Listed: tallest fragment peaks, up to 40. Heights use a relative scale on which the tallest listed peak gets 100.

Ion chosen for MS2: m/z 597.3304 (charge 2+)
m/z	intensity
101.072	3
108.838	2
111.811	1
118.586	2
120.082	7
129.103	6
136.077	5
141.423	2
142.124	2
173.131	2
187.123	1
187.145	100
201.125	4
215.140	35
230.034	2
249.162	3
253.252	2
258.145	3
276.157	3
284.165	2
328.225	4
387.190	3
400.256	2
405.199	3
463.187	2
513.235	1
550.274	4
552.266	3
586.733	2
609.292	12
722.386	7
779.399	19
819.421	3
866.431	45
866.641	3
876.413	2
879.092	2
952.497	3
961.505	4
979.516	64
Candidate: TILSGLGFEEK
Estimated probability: 99%
Lower-ranked matches: nothing close
Modifications: none
Theoretical neutral mass: 1192.6340 Da
Measured neutral mass: 1192.646 Da
Interpreted peaks: 276.16: y2 +EK; 405.20: y3 +E; 552.27: y4 +F; 609.29: y5 +G; 779.40: y7 +GL; 866.43: y8 +S; 979.52: y9 +L; 215.14: b2 +TI; 328.23: b3 +L; 129.10: y1-H2O; 258.15: y2-H2O; 387.19: y3-H2O; 961.51: y9-H2O; 187.15: a2; 173.13: internal-LS-CO; 201.13: internal-LS; 463.19: internal-GFEE; 120.08: imm. F

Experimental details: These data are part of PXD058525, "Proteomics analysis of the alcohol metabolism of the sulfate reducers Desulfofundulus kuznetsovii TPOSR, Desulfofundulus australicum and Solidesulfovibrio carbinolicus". Protein digestion was performed with trypsin. For these measurements the instrument was Orbitrap Exploris 480 and fragmentation was done by HCD.